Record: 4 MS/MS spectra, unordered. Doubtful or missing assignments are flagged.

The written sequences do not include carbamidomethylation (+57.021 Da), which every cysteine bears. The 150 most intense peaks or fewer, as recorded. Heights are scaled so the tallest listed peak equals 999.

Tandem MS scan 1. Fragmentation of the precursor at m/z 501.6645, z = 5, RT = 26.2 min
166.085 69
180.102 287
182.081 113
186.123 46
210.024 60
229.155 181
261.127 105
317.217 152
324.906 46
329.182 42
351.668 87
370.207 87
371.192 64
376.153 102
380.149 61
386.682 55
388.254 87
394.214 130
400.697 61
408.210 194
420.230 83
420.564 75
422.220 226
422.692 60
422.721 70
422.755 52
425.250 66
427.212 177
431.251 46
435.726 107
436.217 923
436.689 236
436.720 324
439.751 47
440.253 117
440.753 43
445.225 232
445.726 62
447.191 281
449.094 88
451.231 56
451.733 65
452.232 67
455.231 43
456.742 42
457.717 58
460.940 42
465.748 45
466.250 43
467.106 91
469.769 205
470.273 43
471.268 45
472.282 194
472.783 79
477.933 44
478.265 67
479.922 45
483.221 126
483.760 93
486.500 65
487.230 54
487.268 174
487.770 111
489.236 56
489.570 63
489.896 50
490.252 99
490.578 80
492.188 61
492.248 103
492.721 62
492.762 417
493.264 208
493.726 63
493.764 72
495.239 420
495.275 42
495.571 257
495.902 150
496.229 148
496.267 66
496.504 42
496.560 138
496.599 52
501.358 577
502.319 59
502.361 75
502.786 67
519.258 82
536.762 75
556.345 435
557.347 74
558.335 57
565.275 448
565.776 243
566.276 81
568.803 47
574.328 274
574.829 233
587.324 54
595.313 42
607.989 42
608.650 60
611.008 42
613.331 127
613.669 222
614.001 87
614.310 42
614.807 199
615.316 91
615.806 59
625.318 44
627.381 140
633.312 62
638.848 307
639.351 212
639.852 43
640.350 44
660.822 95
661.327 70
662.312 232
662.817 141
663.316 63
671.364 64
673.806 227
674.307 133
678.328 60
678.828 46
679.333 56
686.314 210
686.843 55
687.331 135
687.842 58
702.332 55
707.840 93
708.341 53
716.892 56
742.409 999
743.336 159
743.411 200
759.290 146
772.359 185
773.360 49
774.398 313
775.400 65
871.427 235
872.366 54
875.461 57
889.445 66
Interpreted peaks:
- 472.282: y9^2
- 574.328: y11^2
- 638.848: y12^2
- 716.892: y14^2
- 478.265: y14^3
- 587.324: y17^3
- 487.230: b8^2
- 536.762: b9^2
- 565.275: b10^2
- 614.807: b11^2
- 707.840: b13^2
- 556.345: y5-18
- 472.783: y9^2 isotope
- 557.347: y5-18 isotope
- 565.776: b10^2 isotope
- 566.276: b10^2 2nd isotope
- 574.829: y11^2 isotope
- 639.351: y12^2 isotope
- 639.852: y12^2 2nd isotope
- 640.350: y12^2 3rd isotope
- 708.341: b13^2 isotope
ID: NECKRGDIVGVEGFPGKSKKGEL
Probability: 90%
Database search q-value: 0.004

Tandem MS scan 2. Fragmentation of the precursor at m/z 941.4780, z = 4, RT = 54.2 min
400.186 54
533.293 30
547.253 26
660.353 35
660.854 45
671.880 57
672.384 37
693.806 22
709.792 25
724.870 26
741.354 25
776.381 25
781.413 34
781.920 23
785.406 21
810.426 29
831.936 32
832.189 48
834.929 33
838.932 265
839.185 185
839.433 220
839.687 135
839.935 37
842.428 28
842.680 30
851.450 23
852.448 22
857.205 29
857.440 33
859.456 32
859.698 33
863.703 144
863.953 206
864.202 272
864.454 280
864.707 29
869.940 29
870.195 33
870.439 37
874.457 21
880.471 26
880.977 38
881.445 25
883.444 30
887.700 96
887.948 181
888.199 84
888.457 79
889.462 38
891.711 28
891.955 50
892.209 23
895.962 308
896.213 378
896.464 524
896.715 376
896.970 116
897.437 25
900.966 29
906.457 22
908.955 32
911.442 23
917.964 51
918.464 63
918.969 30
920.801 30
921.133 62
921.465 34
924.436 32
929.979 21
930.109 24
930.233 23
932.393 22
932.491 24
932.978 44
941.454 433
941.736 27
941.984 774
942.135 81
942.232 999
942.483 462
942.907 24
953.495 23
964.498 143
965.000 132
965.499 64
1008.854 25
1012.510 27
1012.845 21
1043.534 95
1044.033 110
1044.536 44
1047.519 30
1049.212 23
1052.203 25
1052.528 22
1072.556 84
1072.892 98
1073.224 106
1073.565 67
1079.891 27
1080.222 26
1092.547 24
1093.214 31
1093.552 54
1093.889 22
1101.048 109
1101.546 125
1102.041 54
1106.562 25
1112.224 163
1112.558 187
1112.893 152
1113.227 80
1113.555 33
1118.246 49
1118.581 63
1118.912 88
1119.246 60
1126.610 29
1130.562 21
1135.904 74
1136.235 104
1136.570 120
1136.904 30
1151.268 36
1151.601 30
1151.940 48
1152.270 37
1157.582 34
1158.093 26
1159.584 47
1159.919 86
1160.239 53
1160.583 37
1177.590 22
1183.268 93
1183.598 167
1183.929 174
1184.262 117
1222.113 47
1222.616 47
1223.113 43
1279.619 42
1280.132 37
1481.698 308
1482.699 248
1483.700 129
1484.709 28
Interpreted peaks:
- 547.253: y4
- 1047.519: y9
- 851.450: y15^2
- 964.498: y17^2
- 921.133: y24^3
- 1279.619: b13
- 917.964: b18^2
- 1159.584: b22^2
- 1072.556: b31^3
- 1118.246: b32^3
- 1151.268: b33^3
- 908.955: b18-18^2
- 918.464: b18^2 isotope
- 918.969: b18^2 2nd isotope
- 921.465: y24^3 isotope
- 965.000: y17^2 isotope
- 965.499: y17^2 2nd isotope
- 1072.892: b31^3 isotope
- 1073.224: b31^3 2nd isotope
- 1073.565: b31^3 3rd isotope
- 1118.581: b32^3 isotope
- 1118.912: b32^3 2nd isotope
- 1119.246: b32^3 3rd isotope
- 1151.601: b33^3 isotope
- 1151.940: b33^3 2nd isotope
- 1152.270: b33^3 3rd isotope
ID: AETGGSTKVVAYDQIDKAPEEKARGITINATHVEY with an M+1 precursor
Probability: 30%

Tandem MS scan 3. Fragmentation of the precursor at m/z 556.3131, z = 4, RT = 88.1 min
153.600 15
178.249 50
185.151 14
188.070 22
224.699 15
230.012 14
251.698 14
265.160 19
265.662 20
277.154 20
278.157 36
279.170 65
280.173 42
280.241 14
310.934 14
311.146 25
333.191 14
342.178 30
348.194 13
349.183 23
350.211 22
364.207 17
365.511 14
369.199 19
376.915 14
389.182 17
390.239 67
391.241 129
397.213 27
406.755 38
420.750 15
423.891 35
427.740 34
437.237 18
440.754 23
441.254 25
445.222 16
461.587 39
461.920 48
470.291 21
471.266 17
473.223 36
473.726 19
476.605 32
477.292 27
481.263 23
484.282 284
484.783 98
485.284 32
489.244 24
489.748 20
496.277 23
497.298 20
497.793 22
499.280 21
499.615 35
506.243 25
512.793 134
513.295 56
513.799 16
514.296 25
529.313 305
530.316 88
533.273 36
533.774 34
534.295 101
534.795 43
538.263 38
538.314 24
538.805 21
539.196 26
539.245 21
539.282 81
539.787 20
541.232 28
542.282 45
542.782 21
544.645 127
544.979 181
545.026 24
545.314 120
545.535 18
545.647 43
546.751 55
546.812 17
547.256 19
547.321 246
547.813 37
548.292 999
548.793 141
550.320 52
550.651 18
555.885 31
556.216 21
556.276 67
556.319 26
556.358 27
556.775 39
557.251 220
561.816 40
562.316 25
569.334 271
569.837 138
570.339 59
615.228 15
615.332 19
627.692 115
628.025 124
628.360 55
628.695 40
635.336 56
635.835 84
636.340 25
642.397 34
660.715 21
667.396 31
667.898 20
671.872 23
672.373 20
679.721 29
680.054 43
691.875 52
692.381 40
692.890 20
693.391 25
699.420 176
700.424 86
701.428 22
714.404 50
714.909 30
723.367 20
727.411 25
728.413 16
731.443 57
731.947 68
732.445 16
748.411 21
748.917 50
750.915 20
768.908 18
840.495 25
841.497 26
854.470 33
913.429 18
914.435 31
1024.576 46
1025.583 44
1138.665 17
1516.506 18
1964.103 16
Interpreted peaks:
- 440.754: y8^2
- 497.298: y9^2
- 561.816: y10^2
- 635.336: y11^2
- 423.891: y11^3
- 691.875: y12^2
- 461.587: y12^3
- 748.411: y13^2
- 499.280: y13^3
- 627.692: y17^3
- 660.715: y18^3
- 679.721: y19^3
- 342.178: b5
- 727.411: b9
- 364.207: b9^2
- 840.495: b10
- 420.750: b10^2
- 477.292: b11^2
- 615.332: b13^2
- 671.872: b14^2
- 441.254: y8^2 isotope
- 461.920: y12^3 isotope
- 499.615: y13^3 isotope
- 562.316: y10^2 isotope
- 628.025: y17^3 isotope
- 628.360: y17^3 2nd isotope
- 628.695: y17^3 3rd isotope
- 635.835: y11^2 isotope
- 636.340: y11^2 2nd isotope
- 672.373: b14^2 isotope
- 680.054: y19^3 isotope
- 692.381: y12^2 isotope
- 728.413: b9 isotope
- 841.497: b10 isotope
ID: GGAGVGKTVLIM(ox)ELINNIAKAH
Probability: 90%
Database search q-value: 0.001

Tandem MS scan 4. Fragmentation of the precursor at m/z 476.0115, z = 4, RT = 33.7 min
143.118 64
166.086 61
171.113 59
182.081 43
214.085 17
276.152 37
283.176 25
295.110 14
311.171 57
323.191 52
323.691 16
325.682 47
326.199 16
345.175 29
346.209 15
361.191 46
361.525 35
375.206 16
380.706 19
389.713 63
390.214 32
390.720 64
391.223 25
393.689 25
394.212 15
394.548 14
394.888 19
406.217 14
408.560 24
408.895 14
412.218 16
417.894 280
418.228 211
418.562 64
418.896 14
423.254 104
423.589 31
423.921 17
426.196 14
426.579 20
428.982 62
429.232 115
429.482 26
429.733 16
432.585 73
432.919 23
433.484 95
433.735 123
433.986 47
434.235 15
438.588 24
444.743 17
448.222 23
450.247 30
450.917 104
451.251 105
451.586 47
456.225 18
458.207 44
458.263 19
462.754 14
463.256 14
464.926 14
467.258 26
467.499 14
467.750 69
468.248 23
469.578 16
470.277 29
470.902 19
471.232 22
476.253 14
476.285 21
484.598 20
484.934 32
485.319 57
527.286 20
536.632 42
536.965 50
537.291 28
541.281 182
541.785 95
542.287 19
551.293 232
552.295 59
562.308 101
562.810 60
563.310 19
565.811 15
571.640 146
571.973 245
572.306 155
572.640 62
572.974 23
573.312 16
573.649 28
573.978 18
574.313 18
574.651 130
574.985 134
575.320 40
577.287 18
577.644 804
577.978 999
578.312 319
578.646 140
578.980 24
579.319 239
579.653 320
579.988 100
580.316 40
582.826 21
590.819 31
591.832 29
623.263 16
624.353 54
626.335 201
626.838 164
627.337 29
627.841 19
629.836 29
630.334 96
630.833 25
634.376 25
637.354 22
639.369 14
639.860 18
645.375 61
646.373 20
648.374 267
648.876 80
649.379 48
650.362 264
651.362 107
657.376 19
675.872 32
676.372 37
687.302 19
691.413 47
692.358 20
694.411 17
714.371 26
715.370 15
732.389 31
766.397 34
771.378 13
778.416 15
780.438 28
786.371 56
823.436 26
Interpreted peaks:
- 166.086: y1
- 450.247: y4
- 551.293: y5
- 276.152: y5^2
- 650.362: y6
- 325.682: y6^2
- 778.416: y7
- 389.713: y7^2
- 577.644: y15^3
- 433.484: y15^4
- 171.113: b2
- 562.308: b10^2
- 375.206: b10^3
- 626.335: b11^2
- 417.894: b11^3
- 675.872: b12^2
- 450.917: b12^3
- 484.598: b13^3
- 536.632: b14^3
- 380.706: y7-18^2
- 143.118: a2
- 390.214: y7^2 isotope
- 418.228: b11^3 isotope
- 418.562: b11^3 2nd isotope
- 418.896: b11^3 3rd isotope
- 433.735: y15^4 isotope
- 433.986: y15^4 2nd isotope
- 434.235: y15^4 3rd isotope
- 451.251: b12^3 isotope
- 451.586: b12^3 2nd isotope
- 484.934: b13^3 isotope
- 536.965: b14^3 isotope
- 552.295: y5 isotope
- 562.810: b10^2 isotope
- 563.310: b10^2 2nd isotope
- 577.978: y15^3 isotope
- 578.312: y15^3 2nd isotope
- 578.646: y15^3 3rd isotope
- 626.838: b11^2 isotope
- 627.337: b11^2 2nd isotope
- 627.841: b11^2 3rd isotope
- 651.362: y6 isotope
- 676.372: b12^2 isotope
ID: AVPIRKDDEVQVTRGAF
Probability: 90%
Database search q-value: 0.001

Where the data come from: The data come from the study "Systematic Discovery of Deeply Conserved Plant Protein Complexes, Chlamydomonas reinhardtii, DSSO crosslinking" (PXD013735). The sample was prepared from Chlamydomonas reinhardtii. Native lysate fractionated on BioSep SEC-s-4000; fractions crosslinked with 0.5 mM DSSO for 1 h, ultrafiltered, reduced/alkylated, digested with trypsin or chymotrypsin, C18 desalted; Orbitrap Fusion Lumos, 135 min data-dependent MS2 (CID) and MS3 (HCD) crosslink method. The protease here was chymotrypsin. Instrument: Orbitrap Fusion Lumos, CID.